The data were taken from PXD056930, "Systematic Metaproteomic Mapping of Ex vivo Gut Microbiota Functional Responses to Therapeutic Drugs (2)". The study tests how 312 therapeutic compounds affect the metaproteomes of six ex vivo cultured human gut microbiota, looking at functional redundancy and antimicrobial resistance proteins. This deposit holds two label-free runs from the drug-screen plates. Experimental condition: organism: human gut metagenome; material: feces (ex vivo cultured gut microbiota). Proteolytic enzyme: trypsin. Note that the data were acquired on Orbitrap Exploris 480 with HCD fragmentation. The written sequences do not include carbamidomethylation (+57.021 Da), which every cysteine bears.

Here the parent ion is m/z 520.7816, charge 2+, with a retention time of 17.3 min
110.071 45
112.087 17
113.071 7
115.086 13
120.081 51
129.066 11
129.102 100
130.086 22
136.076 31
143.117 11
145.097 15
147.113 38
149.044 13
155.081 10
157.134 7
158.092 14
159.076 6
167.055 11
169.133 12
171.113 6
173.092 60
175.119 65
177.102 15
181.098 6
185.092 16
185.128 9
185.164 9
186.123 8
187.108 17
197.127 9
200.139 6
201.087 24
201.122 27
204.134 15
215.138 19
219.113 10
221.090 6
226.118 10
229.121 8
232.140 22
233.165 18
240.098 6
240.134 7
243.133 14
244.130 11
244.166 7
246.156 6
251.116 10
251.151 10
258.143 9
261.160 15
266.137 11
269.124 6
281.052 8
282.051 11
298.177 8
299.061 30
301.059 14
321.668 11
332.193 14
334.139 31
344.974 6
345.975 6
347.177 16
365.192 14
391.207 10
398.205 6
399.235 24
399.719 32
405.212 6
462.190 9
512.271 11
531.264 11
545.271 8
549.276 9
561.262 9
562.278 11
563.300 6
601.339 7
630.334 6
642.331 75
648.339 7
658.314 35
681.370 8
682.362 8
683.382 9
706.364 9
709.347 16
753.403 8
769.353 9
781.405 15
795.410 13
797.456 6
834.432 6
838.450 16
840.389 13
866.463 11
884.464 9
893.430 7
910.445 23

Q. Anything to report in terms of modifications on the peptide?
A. No, none to report.

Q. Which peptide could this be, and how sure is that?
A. IERPANNAR [99%]

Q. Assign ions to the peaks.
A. immonium R-NH3 at 112.087, y1-NH3 at 158.092, y1 at 175.119, a2 at 215.138, b4-NH3++ at 240.134, b2 at 243.133, y2 at 246.156, y6++ at 321.668, y7-NH3++ at 391.207, b7++ at 398.205, b3 at 399.235, y7++ at 399.719, precursor-NH3++ at 512.271, y6 at 642.331, b6 at 681.370, y7-NH3 at 781.405, b7 at 795.410, y8-NH3 at 910.445

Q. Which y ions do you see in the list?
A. y1, y2, y6 and y7.

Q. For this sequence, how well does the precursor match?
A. That is an error of -3.5 ppm, since the calculated m/z is 520.7834.